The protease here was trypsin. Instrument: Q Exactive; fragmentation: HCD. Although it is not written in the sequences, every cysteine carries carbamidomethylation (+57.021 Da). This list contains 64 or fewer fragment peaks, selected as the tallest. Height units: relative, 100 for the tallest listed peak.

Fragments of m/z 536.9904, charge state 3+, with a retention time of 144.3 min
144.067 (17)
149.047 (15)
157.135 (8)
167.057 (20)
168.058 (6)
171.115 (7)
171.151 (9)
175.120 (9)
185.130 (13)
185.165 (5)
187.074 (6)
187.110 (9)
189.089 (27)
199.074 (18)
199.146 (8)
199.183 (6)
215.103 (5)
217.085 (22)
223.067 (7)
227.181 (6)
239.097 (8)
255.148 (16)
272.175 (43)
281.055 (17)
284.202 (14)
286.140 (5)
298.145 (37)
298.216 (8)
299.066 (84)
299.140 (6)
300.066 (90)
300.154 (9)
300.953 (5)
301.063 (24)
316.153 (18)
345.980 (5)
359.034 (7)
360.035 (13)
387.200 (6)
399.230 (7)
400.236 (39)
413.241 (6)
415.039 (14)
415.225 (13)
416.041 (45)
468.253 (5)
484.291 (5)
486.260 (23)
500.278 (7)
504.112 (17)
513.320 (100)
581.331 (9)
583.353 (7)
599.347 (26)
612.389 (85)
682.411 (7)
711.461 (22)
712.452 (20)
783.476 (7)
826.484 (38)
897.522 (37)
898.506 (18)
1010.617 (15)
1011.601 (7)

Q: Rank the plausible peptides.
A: DTVVALLADVVLQPR (prob. 99%)

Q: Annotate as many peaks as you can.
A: 157.135 -> internal AL-CO, 171.115 -> internal VA, 171.151 -> internal VV-CO, 175.120 -> y1, 185.130 -> internal AL, 187.074 -> internal AD, 189.089 -> a2, 199.074 -> b2-H2O, 199.146 -> internal VV, 199.183 -> internal LL-CO, 217.085 -> b2, 227.181 -> internal LL, 255.148 -> y2-NH3, 272.175 -> y2, 284.202 -> internal VAL, 298.145 -> b3-H2O, 298.216 -> internal ALL, 316.153 -> b3, 399.230 -> internal LADV, 400.236 -> y3, 415.225 -> b4, 468.253 -> b5-H2O, 486.260 -> b5, 513.320 -> y4, 581.331 -> b6-H2O, 599.347 -> b6, 612.389 -> y5, 711.461 -> y6, 783.476 -> b8, 826.484 -> y7, 897.522 -> y8, 898.506 -> b9, 1010.617 -> y9